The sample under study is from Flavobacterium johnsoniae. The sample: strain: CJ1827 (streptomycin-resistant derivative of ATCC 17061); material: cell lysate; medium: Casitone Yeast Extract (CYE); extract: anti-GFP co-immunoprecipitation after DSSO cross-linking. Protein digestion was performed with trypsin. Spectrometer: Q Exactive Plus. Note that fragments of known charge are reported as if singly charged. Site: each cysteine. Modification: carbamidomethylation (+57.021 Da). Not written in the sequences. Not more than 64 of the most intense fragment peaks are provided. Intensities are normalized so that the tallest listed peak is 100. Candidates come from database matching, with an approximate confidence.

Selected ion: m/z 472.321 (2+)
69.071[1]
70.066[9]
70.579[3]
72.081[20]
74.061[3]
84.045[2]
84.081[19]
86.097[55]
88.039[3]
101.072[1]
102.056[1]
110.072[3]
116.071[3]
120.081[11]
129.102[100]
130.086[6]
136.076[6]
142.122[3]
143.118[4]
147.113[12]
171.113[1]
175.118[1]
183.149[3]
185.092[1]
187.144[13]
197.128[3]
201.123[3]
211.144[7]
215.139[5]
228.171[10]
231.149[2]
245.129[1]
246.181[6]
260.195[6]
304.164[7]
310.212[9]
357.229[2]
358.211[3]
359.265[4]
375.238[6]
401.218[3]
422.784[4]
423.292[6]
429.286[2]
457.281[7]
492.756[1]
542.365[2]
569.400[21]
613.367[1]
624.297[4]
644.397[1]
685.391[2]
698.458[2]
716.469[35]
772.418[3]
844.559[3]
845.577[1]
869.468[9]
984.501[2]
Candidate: VKFPIVIK, probability 99%
Mods: none
Formula: C48H82N10O9
Calculated monoisotopic mass: 942.6266 Da
Matched intensity: 75%
Species: Flavobacterium johnsoniae
Observed mass: 942.627 Da
Order taken from the database: P4-I5
Fragment assignments:
147.113: y(1)
260.195: y(2)
359.265: y(3)
569.400: y(5)
716.469: y(6)
844.559: y(7)
422.784: y(7)^2
228.171: b(2)
375.238: b(3)
129.102: y(1)-18
130.086: y(1)-17
211.144: b(2)-17
357.229: b(3)-18
358.211: b(3)-17
245.129: int FP
310.212: int PIV
457.281: int FPIV
70.066: imm. P
72.081: imm. V
84.081: imm. K-17
86.097: imm. L/I
120.081: imm. F